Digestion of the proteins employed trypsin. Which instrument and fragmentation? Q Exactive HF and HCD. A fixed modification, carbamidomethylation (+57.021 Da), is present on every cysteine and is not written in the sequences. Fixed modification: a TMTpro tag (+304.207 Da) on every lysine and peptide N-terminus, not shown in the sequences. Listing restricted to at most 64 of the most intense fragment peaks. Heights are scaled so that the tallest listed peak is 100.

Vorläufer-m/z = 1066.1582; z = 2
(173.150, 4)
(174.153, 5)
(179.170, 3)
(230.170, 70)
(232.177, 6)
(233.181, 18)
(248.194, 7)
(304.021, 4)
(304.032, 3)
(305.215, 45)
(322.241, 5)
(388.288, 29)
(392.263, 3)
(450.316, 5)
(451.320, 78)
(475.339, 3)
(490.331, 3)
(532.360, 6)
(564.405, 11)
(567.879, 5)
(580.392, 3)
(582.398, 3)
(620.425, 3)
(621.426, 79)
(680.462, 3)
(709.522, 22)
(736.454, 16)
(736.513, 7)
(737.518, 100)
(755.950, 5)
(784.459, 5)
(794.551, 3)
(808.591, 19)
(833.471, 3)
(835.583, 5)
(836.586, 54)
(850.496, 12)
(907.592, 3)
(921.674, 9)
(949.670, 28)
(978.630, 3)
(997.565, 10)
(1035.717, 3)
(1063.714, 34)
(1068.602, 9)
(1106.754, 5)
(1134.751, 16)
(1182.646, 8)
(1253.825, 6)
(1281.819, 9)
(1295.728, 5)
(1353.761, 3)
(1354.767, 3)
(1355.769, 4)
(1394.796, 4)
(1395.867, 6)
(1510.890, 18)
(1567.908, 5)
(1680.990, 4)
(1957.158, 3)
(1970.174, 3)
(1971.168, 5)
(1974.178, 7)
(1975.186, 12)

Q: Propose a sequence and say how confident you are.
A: KVINAFNDGLK [99%]

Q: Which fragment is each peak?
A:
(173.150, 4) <unknown>
(174.153, 5) <unknown>
(179.170, 3) <unknown>
(230.170, 70) <unknown>
(232.177, 6) <unknown>
(233.181, 18) <unknown>
(248.194, 7) <unknown>
(304.021, 4) <unknown>
(304.032, 3) <unknown>
(305.215, 45) <whole tag>
(322.241, 5) <unknown>
(388.288, 29) <unknown>
(392.263, 3) <unknown>
(450.316, 5) <unknown>
(451.320, 78) <y1>
(475.339, 3) <unknown>
(490.331, 3) <unknown>
(532.360, 6) <unknown>
(564.405, 11) <y2>
(567.879, 5) <b5^2+>
(580.392, 3) <unknown>
(582.398, 3) <unknown>
(620.425, 3) <unknown>
(621.426, 79) <y3>
(680.462, 3) <unknown>
(709.522, 22) <a1>
(736.454, 16) <y4>
(736.513, 7) <unknown>
(737.518, 100) <b1>
(755.950, 5) <b8^2+>
(784.459, 5) <b9^2+>
(794.551, 3) <unknown>
(808.591, 19) <a2>
(833.471, 3) <y5-NH3>
(835.583, 5) <unknown>
(836.586, 54) <b2>
(850.496, 12) <y5>
(907.592, 3) <unknown>
(921.674, 9) <a3>
(949.670, 28) <b3>
(978.630, 3) <unknown>
(997.565, 10) <y6>
(1035.717, 3) <a4>
(1063.714, 34) <b4>
(1068.602, 9) <y7>
(1106.754, 5) <a5>
(1134.751, 16) <b5>
(1182.646, 8) <y8>
(1253.825, 6) <a6>
(1281.819, 9) <b6>
(1295.728, 5) <y9>
(1353.761, 3) <unknown>
(1354.767, 3) <unknown>
(1355.769, 4) <unknown>
(1394.796, 4) <y10>
(1395.867, 6) <b7>
(1510.890, 18) <b8>
(1567.908, 5) <b9>
(1680.990, 4) <b10>
(1957.158, 3) <unknown>
(1970.174, 3) <unknown>
(1971.168, 5) <unknown>
(1974.178, 7) <unknown>
(1975.186, 12) <unknown>

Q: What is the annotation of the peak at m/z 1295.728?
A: m/z 1295.728 corresponds to y9, i.e. the last 9 residues (INAFNDGLK), charge 1+.

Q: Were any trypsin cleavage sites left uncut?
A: The peptide has 1, after K1.